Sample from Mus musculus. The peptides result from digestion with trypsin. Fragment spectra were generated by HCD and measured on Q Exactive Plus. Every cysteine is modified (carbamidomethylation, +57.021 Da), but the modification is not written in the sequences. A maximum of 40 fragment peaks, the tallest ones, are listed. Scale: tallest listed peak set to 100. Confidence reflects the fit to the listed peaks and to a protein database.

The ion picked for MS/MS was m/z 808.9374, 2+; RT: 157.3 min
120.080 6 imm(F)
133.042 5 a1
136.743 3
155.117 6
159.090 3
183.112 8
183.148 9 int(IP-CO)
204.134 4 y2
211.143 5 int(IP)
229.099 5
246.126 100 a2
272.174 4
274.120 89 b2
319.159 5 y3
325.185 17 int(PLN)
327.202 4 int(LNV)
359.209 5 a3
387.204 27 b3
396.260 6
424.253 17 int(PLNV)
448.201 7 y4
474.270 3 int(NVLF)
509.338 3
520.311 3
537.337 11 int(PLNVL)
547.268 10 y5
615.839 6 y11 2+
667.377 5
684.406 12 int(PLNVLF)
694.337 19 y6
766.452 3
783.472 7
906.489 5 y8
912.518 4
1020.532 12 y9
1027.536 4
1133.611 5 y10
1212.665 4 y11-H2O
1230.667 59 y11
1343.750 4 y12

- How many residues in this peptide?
  Length: 14 residues.

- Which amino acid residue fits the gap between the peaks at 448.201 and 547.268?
  The gap amounts to 99.067; the matching residue is valine (V) at residue mass 99.068.

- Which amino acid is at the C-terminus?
  Lysine [K].

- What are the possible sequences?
    CLIPLNVLFVEDGK [very high]

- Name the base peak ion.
  m/z 246.126 is labelled a2, which refers to the first 2 residues (CL), charge 1+, minus CO.